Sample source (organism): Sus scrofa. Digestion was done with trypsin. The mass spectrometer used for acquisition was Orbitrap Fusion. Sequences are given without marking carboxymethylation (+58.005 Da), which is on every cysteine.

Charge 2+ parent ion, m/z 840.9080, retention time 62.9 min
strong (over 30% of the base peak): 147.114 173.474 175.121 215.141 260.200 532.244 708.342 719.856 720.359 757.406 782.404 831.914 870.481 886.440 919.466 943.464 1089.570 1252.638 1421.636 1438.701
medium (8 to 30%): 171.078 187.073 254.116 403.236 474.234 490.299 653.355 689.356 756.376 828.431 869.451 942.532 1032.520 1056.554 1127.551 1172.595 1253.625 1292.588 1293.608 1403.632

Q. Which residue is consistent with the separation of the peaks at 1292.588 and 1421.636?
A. A difference of 129.048 is observed; it matches glutamate (E), residue mass 129.043.

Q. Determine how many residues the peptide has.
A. It has 14 residues.

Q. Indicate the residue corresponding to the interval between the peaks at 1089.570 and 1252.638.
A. Spacing 163.068 -> tyrosine (Y), residue mass 163.063.

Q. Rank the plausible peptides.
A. ELGEYGLHEYTEIK (99%)

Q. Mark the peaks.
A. {"y1": 147.114, "y2": 260.200, "y4": 490.299, "y5": 653.355, "y6": 782.404, "y7": 919.466, "y9": 1089.570, "y10": 1252.638, "y12": 1438.701, "y12^2+": 719.856, "b11": 1292.588, "b12": 1421.636, "b12-H2O": 1403.632, "a2": 215.141, "precursor-H2O^2+": 831.914, "int GE": 187.073, "y12^2+ M+1": 720.359}

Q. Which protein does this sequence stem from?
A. Aldehyde dehydrogenase 1A1 (A0A8D1TNV3), residues 483 to 496 (not unique: other genes encoding it, 1).